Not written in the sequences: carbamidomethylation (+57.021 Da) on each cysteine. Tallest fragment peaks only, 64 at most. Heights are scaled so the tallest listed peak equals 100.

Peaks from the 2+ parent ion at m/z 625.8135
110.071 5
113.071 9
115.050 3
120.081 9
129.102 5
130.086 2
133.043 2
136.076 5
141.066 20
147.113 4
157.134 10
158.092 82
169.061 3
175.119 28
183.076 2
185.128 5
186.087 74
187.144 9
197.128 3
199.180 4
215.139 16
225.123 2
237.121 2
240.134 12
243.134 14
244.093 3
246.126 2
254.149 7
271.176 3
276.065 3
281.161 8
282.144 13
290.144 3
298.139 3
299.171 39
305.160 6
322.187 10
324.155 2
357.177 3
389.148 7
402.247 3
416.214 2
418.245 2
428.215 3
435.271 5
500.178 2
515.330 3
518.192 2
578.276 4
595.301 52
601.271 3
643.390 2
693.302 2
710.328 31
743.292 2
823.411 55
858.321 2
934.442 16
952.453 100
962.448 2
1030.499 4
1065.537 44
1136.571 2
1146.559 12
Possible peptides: {"NAIELDCLFR": 0.99}
Molecular formula: C54H87N15O17S
Theoretical neutral mass: 1249.6125 Da
Bond coverage: 9 of 9
Order not fixed by the main ion series: none
Fragment matches:
952.453,y7
158.092,a2
186.087,b2
823.411,y6
595.301,y4
1065.537,y8
299.171,b3
710.328,y5
175.119,y1
215.139,int. IE-CO
934.442,y7-H2O
243.134,int. IE
282.144,b3-NH3
322.187,y2
157.134,int. AI-CO
120.081,Imm-F
281.161,b3-H2O
389.148,int. LDC
305.160,y2-NH3
435.271,y3
185.128,int. AI
578.276,y4-NH3
276.065,int. DC
428.215,b4
169.061,b2-NH3
271.176,a3
518.192,int. ELDC
693.302,y5-NH3
133.043,Imm-C(cam)
1136.571,y9
225.123,int. IE-H2O
418.245,y3-NH3

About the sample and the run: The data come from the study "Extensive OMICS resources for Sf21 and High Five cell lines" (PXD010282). The study's record names Spodoptera frugiperda and Trichoplusia ni. Conditions of this sample: strain: Sf21; material: cells; extract: tryptic peptides, high pH reversed-phase prefractionated; method: MaxQuant Andromeda peak list, HCD FTMS. enzyme=trypsin. Fragments with a clear isotope pattern were recalculated as singly charged ions.